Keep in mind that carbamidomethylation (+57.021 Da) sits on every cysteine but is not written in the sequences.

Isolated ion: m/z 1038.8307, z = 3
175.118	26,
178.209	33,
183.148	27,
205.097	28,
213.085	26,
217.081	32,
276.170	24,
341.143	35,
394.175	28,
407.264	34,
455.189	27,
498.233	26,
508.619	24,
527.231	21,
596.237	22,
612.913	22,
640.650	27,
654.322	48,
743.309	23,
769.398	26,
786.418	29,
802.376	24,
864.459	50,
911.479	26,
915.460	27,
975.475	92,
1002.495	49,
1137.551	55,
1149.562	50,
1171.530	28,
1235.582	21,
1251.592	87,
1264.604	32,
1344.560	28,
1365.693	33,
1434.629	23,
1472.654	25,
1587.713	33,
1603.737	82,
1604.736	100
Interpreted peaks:
1604.736 y13 iso1
1251.592 b12
1603.737 y13
1137.551 b11
864.459 b8
1149.562 y9
1002.495 y8
654.322 b6
341.143 int(PDQ)
407.264 y3
786.418 y6
205.097 b2
455.189 int(PDQN)
769.398 y6-17
802.376 y13^2+
527.231 int(QNHF)
Candidates:
1. FGSSFKPISEGNLFPDQNFTDQNHFIK - 0.90
Modifications: none
Formula: C143H204N36O43
Precursor error: -5.8 ppm
Explained intensity: 51%
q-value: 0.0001
Protein's organism: Flavobacterium johnsoniae
Stretches of unproven order: F1-G2, S3-K6, P7-I8, S9-G11, L13-F14, P15-N18, T20-D21, Q22-H24, F25-K27

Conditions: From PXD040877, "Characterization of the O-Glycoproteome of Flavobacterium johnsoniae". Taxon: Flavobacterium johnsoniae UW101. Recorded for this sample: strain: UW101; material: soluble fraction; extract: SDS-PAGE gel bands, trypsin digest. The peptides come from proteins digested with trypsin. What were the spectra measured on? Orbitrap Fusion Lumos.